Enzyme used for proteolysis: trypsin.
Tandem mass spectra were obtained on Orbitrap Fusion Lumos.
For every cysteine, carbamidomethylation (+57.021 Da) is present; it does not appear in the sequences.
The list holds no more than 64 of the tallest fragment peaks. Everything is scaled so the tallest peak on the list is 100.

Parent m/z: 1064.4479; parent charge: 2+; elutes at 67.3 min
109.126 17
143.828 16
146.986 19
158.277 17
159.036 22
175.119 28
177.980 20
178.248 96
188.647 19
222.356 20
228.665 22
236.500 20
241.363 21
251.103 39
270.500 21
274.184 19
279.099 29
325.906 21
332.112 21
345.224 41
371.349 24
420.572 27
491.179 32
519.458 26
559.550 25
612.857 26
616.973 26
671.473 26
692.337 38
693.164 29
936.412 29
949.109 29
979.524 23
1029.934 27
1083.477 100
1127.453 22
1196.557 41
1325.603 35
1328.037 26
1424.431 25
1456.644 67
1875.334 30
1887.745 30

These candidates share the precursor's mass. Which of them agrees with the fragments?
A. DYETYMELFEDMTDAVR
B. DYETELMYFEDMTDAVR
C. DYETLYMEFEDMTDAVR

Answer: A, DYETYMELFEDMTDAVR.

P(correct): 0.99
What each peak is: 175.119 [y1+]; 251.103 [a2+]; 274.184 [y2+]; 279.099 [b2+]; 345.224 [y3+]; 491.179 [b4-H2O+]; 692.337 [y6+]; 936.412 [y8+]; 1083.477 [y9+]; 1196.557 [y10+]; 1325.603 [y11+]; 1456.644 [y12+]